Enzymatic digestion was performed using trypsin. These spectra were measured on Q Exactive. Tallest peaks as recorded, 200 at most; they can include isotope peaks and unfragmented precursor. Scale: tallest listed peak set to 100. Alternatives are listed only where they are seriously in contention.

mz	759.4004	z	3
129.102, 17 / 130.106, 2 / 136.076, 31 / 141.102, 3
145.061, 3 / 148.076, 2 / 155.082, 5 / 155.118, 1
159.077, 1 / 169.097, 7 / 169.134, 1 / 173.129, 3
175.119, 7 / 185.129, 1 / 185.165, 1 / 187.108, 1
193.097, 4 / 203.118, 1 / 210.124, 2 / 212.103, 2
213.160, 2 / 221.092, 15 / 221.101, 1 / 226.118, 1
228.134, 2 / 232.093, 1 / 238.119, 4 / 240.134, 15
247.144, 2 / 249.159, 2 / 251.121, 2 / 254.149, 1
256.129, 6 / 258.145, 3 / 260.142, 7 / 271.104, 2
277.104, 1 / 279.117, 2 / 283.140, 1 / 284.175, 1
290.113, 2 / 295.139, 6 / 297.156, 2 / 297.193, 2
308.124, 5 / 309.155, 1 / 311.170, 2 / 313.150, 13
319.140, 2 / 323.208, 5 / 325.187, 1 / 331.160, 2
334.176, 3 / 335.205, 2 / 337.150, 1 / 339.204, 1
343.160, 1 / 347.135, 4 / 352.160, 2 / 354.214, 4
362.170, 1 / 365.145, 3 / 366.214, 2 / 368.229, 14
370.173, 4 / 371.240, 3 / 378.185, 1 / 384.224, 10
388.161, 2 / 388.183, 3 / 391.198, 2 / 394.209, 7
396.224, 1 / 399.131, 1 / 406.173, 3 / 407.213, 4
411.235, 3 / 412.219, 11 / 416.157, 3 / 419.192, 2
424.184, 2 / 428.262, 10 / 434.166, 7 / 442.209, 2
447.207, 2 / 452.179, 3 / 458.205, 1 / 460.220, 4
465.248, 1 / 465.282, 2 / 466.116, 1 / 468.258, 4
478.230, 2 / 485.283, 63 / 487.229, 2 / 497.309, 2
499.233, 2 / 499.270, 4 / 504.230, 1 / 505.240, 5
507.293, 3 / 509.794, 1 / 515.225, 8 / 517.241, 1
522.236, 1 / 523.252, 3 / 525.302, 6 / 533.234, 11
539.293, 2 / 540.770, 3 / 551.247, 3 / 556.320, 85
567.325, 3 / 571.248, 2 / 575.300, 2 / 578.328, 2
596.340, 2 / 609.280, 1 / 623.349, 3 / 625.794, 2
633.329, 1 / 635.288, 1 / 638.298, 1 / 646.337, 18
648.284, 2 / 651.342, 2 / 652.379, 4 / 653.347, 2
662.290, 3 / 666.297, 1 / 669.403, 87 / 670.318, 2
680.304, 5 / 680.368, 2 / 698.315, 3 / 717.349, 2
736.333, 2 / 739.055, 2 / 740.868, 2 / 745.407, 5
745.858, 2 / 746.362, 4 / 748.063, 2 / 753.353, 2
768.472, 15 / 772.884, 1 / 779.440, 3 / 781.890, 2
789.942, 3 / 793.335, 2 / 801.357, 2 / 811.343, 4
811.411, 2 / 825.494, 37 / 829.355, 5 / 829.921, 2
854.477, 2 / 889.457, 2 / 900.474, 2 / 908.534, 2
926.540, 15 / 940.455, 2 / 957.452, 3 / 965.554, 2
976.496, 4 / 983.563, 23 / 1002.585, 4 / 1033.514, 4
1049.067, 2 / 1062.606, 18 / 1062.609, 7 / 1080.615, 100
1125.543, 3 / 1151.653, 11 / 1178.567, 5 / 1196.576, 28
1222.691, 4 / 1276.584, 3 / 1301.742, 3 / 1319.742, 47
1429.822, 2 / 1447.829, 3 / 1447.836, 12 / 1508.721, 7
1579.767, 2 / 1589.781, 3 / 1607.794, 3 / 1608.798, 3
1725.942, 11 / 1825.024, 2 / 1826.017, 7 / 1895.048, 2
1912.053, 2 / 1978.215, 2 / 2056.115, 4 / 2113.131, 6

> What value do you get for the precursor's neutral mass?
2275.179 Da, which is the difference m/z − 1.00728 multiplied by 3.

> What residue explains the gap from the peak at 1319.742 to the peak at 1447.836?
Here the gap is 128.094, a match for lysine (K) with its residue mass of 128.095.

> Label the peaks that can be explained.
175.12 (y1); 371.24 (y3); 428.26 (y4); 485.28 (y5); 556.32 (y6); 669.40 (y7); 335.21 (y7++); 768.47 (y8); 825.49 (y9); 926.54 (y10); 983.56 (y11); 1080.62 (y12); 1151.65 (y13); 1222.69 (y14); 1319.74 (y15); 1447.84 (y16); 789.94 (y17++); 1725.94 (y18); 1825.02 (y19); 1912.05 (y20); 2056.12 (y22); 2113.13 (y23); 221.09 (b2); 308.12 (b3); 365.15 (b4); 452.18 (b5); 551.25 (b6); 698.32 (b7); 829.36 (b8); 957.45 (b9); 1125.54 (b11); 1196.58 (b12); 1508.72 (b16); 1607.79 (b17); 354.21 (y3-NH3); 411.24 (y4-NH3); 468.26 (y5-NH3); 539.29 (y6-NH3); 652.38 (y7-NH3); 908.53 (y10-H2O); 965.55 (y11-H2O); 1062.61 (y12-H2O); 567.33 (y13-H2O++); 1301.74 (y15-H2O); 1429.82 (y16-H2O); 854.48 (y18-H2O++); 290.11 (b3-H2O); 347.14 (b4-H2O); 434.17 (b5-H2O); 533.23 (b6-H2O); 680.30 (b7-H2O); 811.34 (b8-H2O); 1178.57 (b12-H2O); 717.35 (b15-H2O++); 745.86 (b16-H2O++); 1589.78 (b17-H2O); 193.10 (a2); 337.15 (a4); 424.18 (a5); 523.25 (a6); 670.32 (a7); 801.36 (a8); 141.10 (internal-PA-CO); 145.06 (internal-GS); 155.08 (internal-PG); 159.08 (internal-GT); 169.10 (internal-PA); 185.13 (internal-IA); 185.17 (internal-VI-CO); 187.11 (internal-SV); 212.10 (internal-GGP); 213.16 (internal-VI); 226.12 (internal-APG); 232.09 (internal-SGS); 238.12 (internal-PGT-H2O); 240.13 (internal-PAA); 247.14 (internal-VF); 251.12 (internal-FM-CO); 254.15 (internal-GPV); 256.13 (internal-PGT); 258.15 (internal-TGV); 260.14 (internal-MK); 279.12 (internal-FM); 283.14 (internal-AGGP); 297.16 (internal-AAPG); 297.19 (internal-KPA); 311.17 (internal-GGPV); 313.15 (internal-PGTG); 331.16 (internal-SGSV); 334.18 (internal-SVF); 368.23 (internal-KPAA); 378.19 (internal-VFM); 391.20 (internal-GSVF); 394.21 (internal-PAAPG); 407.21 (internal-FMK); 412.22 (internal-PGTGV); 525.30 (internal-PGTGVI); 136.08 (imm. Y); 1608.80 (b17 iso1)

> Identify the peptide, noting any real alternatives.
1. YGSGSVFMKPAAPGTGVIAGGPVR - 99%

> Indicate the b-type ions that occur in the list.
b2, b3, b4, b5, b6, b7, b8, b9, b11, b12, b16 and b17.

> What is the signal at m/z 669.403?
m/z 669.403 is labelled y7, which refers to the last 7 residues (IAGGPVR), charge 1+.

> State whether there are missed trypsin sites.
No missed sites.